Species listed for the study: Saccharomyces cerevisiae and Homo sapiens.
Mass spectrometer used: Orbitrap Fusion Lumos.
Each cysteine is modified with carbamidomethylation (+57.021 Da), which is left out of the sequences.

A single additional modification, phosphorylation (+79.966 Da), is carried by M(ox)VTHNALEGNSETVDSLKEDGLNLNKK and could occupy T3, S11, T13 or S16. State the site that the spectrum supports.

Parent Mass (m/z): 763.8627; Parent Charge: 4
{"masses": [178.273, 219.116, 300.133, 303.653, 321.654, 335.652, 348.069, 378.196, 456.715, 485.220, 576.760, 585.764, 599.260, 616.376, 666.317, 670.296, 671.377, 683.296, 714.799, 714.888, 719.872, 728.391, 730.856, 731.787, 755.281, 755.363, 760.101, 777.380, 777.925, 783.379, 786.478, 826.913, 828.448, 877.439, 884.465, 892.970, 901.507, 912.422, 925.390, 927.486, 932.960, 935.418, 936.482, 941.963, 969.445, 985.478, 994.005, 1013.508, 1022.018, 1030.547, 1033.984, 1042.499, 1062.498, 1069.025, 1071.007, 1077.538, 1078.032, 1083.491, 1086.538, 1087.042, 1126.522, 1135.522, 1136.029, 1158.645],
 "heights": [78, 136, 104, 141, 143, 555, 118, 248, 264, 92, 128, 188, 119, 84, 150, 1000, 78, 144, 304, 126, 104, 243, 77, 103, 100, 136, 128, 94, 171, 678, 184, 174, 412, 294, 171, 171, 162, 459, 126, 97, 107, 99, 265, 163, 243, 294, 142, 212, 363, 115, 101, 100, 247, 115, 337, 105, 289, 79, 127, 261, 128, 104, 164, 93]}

The signal assigned to y12++ at 719.872, y13++ at 777.380 and y14++ at 826.913 is compatible with S16 and not with T13. What is seen for b11++ at 585.764, y14++ at 826.913 and y15++ at 877.439 fits S16 and does not fit S11. It is S16, and not T3, that fits b6++ at 335.652, b6+ at 670.296 and b7+ at 783.379. The site is S16: M(ox)VTHNALEGNSETVDS(ph)LKEDGLNLNKK.

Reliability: 99%
Interpreted peaks:
616.376: y5+
786.478: y7+
901.507: y8+
1030.547: y9+
1158.645: y10+
719.872: y12++
777.380: y13++
826.913: y14++
877.439: y15++
941.963: y16++
985.478: y17++
1042.499: y18++
1071.007: y19++
1135.522: y20++
485.220: b4+
599.260: b5+
300.133: b5++
670.296: b6+
335.652: b6++
783.379: b7+
912.422: b8+
456.715: b8++
969.445: b9+
1083.491: b10+
585.764: b11++
728.391: y13-H3PO4++
777.925: y14-H3PO4++
828.448: y15-H3PO4++
892.970: y16-H3PO4++
932.960: y16-H2O++
936.482: y17-H3PO4++
1033.984: y18-NH3++
1022.018: y19-H3PO4++
1062.498: y19-NH3++
1086.538: y20-H3PO4++
1126.522: y20-H2O++
576.760: b11-H2O++
219.116: a2+
1087.042: y20-H3PO4++ 13C
1136.029: y20++ 13C